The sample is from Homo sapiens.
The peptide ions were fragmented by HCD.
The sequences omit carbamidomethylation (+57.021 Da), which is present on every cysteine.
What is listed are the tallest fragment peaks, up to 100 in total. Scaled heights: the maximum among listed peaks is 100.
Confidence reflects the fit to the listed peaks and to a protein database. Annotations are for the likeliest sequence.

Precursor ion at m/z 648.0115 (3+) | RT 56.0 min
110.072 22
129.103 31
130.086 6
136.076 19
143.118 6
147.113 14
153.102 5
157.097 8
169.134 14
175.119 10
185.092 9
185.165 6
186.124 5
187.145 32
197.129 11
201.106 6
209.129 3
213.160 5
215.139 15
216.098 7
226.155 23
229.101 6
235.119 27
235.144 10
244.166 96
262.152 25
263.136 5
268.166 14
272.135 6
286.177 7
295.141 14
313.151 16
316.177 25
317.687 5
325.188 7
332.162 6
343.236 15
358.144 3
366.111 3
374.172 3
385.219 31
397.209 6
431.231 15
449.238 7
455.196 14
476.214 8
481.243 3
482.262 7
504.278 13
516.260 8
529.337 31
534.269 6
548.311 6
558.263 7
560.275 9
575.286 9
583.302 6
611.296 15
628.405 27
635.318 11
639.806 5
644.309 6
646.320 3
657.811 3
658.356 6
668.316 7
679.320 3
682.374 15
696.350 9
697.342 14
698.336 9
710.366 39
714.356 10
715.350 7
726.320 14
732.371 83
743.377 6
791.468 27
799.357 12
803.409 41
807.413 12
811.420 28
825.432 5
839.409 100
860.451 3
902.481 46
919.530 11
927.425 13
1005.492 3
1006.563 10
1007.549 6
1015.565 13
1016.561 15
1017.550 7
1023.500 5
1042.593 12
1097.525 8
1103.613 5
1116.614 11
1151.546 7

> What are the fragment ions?
y1-H2O+: 129.103
y1-NH3+: 130.086
Imm-Y: 136.076
y1+: 147.113
y2-H2O+: 226.155
y2+: 244.166
int(VSV-H2O): 268.166
int(VSV): 286.177
int(PSQ-H2O): 295.141
int(PSQ): 313.151
y3+: 343.236
int(PME): 358.144
b3+: 385.219
int(YVSV): 449.238
int(PPME): 455.196
int(PSQY): 476.214
y5+: 529.337
int(PSQYV): 575.286
y6+: 628.405
b11++: 657.811
a6+: 682.374
b12-H2O++: 698.336
b6+: 710.366
y7+: 791.468
a7+: 811.420
b7+: 839.409
y8+: 919.530
b9-H2O+: 1005.492
y9+: 1006.563
b9+: 1023.500
y10+: 1103.613
b10+: 1151.546

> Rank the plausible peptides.
IDRPPMEPSQYVSVVPK
P(correct): 99%
Runners-up: n/a

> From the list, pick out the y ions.
y1, y2, y3, y5, y6, y7, y8, y9 and y10.